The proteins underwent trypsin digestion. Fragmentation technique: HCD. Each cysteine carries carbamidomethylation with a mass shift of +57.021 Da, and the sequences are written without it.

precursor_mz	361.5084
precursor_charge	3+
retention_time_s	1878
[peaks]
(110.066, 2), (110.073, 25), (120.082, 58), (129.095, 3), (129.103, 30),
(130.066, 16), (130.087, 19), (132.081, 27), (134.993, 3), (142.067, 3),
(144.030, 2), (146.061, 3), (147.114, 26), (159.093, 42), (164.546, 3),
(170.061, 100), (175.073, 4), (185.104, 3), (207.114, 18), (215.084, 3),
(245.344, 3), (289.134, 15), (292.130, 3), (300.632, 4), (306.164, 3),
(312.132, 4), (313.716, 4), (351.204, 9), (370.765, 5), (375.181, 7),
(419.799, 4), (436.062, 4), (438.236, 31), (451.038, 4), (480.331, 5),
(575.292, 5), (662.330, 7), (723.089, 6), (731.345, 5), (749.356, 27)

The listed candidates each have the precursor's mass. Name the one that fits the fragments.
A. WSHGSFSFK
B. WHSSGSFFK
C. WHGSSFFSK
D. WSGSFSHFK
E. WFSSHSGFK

E

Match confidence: high, 99%
Assignments:
| m/z | ion |
|---|---|
| 120.082 | Imm-F |
| 159.093 | Imm-W |
| 438.236 | y4 |
| 129.103 | y1-18 |
| 749.356 | y7 |
| 147.114 | y1 |
| 110.073 | Imm-H |
| 130.087 | y1-17 |
| 351.204 | y3 |
| 662.330 | y6 |
| 375.181 | y7^2 |
| 731.345 | y7-18 |
| 575.292 | y5 |
| 312.132 | int(SSH) |
| 175.073 | int(SS) |
| 292.130 | int(SGF) |
| 306.164 | a2 |